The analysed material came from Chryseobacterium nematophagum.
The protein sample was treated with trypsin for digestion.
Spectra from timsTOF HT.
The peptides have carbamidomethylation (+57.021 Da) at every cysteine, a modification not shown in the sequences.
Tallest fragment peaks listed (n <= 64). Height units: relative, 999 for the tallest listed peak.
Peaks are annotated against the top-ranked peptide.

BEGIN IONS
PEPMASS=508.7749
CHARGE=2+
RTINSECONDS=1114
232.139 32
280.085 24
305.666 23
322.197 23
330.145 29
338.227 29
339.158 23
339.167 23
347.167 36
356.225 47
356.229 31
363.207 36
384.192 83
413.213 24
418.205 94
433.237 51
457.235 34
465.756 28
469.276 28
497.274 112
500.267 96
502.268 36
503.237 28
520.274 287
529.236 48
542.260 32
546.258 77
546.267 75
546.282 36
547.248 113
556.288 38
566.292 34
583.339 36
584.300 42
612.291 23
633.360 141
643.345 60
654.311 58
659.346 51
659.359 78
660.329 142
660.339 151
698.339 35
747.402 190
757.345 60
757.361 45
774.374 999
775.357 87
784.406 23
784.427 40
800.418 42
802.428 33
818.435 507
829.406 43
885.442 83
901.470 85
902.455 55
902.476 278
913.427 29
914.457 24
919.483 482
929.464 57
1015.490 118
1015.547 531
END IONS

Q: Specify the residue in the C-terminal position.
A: K = lysine.

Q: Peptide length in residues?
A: A total of 10 residues.

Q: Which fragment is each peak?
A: 384.19 [b4], 433.24 [y4], 469.28 [a5], 497.27 [b5], 500.27 [precursor-NH3++], 502.27 [y5-H2O], 503.24 [y5-NH3], 520.27 [y5], 566.29 [b6-H2O], 584.30 [b6], 633.36 [y6], 747.40 [y7], 800.42 [y8-H2O], 818.44 [y8], 901.47 [y9-H2O], 902.46 [y9-NH3], 919.48 [y9]

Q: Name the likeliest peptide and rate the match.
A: PTANISASQK (very strong)

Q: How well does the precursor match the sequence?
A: The calculated m/z equals 508.7722; accordingly, the error equals +5.3 ppm.

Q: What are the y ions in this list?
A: y4, y5, y6, y7, y8 and y9.

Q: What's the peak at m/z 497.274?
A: m/z 497.274: b5, the first 5 residues (PTANI), charge 1+.